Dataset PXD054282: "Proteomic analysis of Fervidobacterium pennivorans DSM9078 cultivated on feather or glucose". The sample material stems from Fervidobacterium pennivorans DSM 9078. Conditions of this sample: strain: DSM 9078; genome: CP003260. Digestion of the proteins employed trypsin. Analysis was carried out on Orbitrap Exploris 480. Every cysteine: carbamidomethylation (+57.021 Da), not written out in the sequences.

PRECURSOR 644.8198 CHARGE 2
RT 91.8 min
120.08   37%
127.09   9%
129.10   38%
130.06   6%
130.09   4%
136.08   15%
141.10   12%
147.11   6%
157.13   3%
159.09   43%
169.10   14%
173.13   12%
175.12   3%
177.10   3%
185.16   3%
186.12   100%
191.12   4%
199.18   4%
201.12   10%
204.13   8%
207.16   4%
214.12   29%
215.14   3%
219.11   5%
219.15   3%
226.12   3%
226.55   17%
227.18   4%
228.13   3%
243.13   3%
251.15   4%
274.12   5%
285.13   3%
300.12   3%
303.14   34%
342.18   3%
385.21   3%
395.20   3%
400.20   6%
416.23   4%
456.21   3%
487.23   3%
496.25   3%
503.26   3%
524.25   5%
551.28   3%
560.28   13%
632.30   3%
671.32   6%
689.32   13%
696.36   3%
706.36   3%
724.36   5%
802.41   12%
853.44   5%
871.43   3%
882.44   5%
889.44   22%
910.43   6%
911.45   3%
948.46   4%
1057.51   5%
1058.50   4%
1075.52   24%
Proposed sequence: NVWSIEGSLHF
Certainty: almost certain, 99%
Theoretical neutral mass: 1287.6248 Da; Mass error: +0.2 ppm; Cleavages seen: 8 of 10; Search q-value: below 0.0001; Cleavage: one end was not made by the enzyme; Order not shown by the fragments: N1-V2, H10-F11
Peaks accounted for: 120.08: imm F, 159.09: imm W, 173.13: int. SI-CO, 186.12: a2, 201.12: int. SI, 214.12: b2, 215.14: int. IE-CO, 243.13: int. IE, 251.15: int. LH, 274.12: int. WS, 285.13: y2-H2O, 303.14: y2, 395.20: int. GSLH, 400.20: b3, 416.23: y3, 487.23: b4, 503.26: y4, 560.28: y5, 671.32: y6-H2O, 689.32: y6, 802.41: y7, 871.43: y8-H2O, 889.44: y8, 1057.51: y9-H2O, 1075.52: y9